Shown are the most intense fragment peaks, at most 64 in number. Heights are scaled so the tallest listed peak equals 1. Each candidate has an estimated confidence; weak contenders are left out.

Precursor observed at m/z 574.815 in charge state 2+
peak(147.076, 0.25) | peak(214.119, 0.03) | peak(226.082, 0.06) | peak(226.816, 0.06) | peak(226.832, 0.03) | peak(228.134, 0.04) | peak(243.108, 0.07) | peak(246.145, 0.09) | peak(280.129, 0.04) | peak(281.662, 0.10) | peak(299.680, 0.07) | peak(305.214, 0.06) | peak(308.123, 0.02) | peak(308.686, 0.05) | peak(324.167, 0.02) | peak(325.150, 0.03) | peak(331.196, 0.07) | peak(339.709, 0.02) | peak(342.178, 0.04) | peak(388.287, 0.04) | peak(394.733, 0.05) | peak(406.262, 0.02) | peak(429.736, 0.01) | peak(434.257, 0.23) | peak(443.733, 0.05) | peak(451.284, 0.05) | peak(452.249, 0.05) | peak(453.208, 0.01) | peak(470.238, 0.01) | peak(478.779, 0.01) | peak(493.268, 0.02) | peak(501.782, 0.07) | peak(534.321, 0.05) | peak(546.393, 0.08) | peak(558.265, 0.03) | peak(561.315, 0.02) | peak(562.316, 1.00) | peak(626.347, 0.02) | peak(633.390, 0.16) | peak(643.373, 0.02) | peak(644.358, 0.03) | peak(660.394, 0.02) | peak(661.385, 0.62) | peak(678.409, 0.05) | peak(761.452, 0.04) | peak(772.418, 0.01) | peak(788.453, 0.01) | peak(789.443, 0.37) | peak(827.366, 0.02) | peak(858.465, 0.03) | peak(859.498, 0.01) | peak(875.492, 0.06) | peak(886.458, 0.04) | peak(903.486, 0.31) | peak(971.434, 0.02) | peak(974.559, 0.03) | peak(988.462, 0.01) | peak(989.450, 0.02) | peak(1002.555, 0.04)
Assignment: (+304.21)-EQVQNVQ
Certainty: 0.99
Modified residues: a TMTpro tag on the N-terminus
Theoretical neutral mass: 1147.6158 Da
Bond coverage: 6 of 6
Protein match: YicC family protein (Bd1567, Q6MMQ8)
Residues: 286-292
Explained peaks:
peak(147.076, 0.25) "y1" | peak(214.119, 0.03) "int. NV" | peak(226.082, 0.06) "?" | peak(226.816, 0.06) "?" | peak(226.832, 0.03) "?" | peak(228.134, 0.04) "y2-H2O" | peak(243.108, 0.07) "int. QN" | peak(246.145, 0.09) "y2" | peak(280.129, 0.04) "?" | peak(281.662, 0.10) "?" | peak(299.680, 0.07) "?" | peak(305.214, 0.06) "whole tag" | peak(308.123, 0.02) "?" | peak(308.686, 0.05) "?" | peak(324.167, 0.02) "?" | peak(325.150, 0.03) "?" | peak(331.196, 0.07) "?" | peak(339.709, 0.02) "?" | peak(342.178, 0.04) "y3-H2O" | peak(388.287, 0.04) "?" | peak(394.733, 0.05) "?" | peak(406.262, 0.02) "a1" | peak(429.736, 0.01) "?" | peak(434.257, 0.23) "b1" | peak(443.733, 0.05) "?" | peak(451.284, 0.05) "?" | peak(452.249, 0.05) "?" | peak(453.208, 0.01) "?" | peak(470.238, 0.01) "y4-H2O" | peak(478.779, 0.01) "?" | peak(493.268, 0.02) "?" | peak(501.782, 0.07) "?" | peak(534.321, 0.05) "a2" | peak(546.393, 0.08) "?" | peak(558.265, 0.03) "?" | peak(561.315, 0.02) "?" | peak(562.316, 1.00) "b2" | peak(626.347, 0.02) "?" | peak(633.390, 0.16) "a3" | peak(643.373, 0.02) "b3-H2O" | peak(644.358, 0.03) "b3-NH3" | peak(660.394, 0.02) "?" | peak(661.385, 0.62) "b3" | peak(678.409, 0.05) "?" | peak(761.452, 0.04) "a4" | peak(772.418, 0.01) "b4-NH3" | peak(788.453, 0.01) "?" | peak(789.443, 0.37) "b4" | peak(827.366, 0.02) "?" | peak(858.465, 0.03) "?" | peak(859.498, 0.01) "?" | peak(875.492, 0.06) "a5" | peak(886.458, 0.04) "b5-NH3" | peak(903.486, 0.31) "b5" | peak(971.434, 0.02) "?" | peak(974.559, 0.03) "a6" | peak(988.462, 0.01) "?" | peak(989.450, 0.02) "?" | peak(1002.555, 0.04) "b6"

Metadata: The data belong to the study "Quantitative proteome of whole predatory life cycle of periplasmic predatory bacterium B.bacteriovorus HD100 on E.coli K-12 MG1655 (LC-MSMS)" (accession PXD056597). The sample originates from Bdellovibrio bacteriovorus HD100. The sample: strain: HD100 and K-12 MG1655; material: cell pellet; genotype: wild type; medium: Ca/HEPES buffer. Protease: trypsin. Instrument used: Orbitrap Fusion Lumos.